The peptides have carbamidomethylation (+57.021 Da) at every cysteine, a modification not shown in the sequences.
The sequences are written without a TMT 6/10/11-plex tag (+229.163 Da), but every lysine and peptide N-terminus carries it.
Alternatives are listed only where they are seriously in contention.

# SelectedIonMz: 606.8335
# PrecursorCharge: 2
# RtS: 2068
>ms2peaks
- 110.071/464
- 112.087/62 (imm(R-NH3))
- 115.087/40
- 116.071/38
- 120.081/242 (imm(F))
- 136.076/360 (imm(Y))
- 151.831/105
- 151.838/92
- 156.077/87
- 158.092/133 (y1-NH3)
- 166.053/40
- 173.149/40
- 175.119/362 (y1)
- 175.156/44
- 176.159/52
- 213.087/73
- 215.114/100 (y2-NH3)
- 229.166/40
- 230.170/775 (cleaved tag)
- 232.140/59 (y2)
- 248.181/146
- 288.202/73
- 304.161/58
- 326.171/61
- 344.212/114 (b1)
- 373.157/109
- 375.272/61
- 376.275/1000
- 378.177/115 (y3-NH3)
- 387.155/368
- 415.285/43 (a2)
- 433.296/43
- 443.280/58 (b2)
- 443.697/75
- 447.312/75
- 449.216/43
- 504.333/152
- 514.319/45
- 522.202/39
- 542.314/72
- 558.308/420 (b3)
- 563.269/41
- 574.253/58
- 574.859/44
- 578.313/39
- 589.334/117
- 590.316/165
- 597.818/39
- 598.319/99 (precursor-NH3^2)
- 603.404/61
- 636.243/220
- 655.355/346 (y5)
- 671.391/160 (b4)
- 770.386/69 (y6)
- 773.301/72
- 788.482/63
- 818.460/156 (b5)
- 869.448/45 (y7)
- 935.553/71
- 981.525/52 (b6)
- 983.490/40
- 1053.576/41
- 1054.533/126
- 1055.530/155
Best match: NVDIFYGR
Certainty: 99%
Could also be: none
Chemical formula: C53[13C]4H86N13[15N]O15; Theoretical neutral mass: 1211.6502 Da; Precursor error: +1.9 ppm; Intensity explained: 44%; Bond coverage: 7 of 7; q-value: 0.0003; Protein match: ABC transporter ATP-binding protein (livF, A0A6P1ZLG7); Location: 11-18; Species: Oceanidesulfovibrio marinus; Observed mass: 1211.652 Da; Order not fixed by the main ion series: none

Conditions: Organism: Oceanidesulfovibrio marinus. Recorded for this sample: run type: fraction series; strain: CS1; material: cells. Enzyme used for proteolysis: trypsin. Peptides were fragmented with HCD and the spectra were recorded on Q Exactive Plus.